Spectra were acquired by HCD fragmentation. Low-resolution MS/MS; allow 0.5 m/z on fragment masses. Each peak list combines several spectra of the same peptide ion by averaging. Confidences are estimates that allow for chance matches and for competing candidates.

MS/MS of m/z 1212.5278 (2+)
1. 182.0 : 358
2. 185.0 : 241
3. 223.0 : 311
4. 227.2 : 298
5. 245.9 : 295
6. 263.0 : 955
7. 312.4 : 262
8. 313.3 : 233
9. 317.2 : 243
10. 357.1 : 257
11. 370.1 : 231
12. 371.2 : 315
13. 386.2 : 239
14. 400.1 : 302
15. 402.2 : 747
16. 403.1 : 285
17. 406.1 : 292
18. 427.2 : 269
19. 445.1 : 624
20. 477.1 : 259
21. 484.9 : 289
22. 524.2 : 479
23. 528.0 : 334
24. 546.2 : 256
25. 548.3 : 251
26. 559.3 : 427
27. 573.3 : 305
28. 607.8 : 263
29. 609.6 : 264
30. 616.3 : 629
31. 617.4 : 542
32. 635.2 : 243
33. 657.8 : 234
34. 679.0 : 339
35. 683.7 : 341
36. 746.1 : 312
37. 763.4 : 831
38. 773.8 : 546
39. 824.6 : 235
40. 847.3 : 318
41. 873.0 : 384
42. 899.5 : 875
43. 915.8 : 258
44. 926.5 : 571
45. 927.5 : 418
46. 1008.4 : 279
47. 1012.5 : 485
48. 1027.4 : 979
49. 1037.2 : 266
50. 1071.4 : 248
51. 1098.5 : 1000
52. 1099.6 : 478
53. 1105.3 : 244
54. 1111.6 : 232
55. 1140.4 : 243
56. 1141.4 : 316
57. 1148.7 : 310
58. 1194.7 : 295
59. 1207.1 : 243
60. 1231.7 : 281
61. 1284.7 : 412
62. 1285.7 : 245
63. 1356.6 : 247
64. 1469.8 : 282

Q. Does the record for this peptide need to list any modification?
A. Yes (oxidation on M2 and oxidation on M8).

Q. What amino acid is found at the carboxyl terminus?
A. K = lysine.

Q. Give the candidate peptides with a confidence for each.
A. DM[+15.9949]ISTEDM[+15.9949]NAWATYFGNQGIK
Match probability: 99%

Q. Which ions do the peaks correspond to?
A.
  317.2 y3
  559.3 y5
  616.3 y6
  763.4 y7
  926.5 y8
  1027.4 y9
  1098.5 y10
  1284.7 y11
  1469.8 y13
  263.0 b2
  1140.4 b10
  427.2 y4-18
  546.2 b5-18
  445.1 b4-18 or y4
  927.5 y8 M+1
  1099.6 y10 M+1
  1285.7 y11 M+1

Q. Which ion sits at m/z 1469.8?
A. Peak at m/z 1469.8, assigned y13: the last 13 residues (NAWATYFGNQGIK), charge 1+.

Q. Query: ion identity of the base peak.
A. The ion y10 accounts for m/z 1098.5: the last 10 residues (ATYFGNQGIK), charge 1+.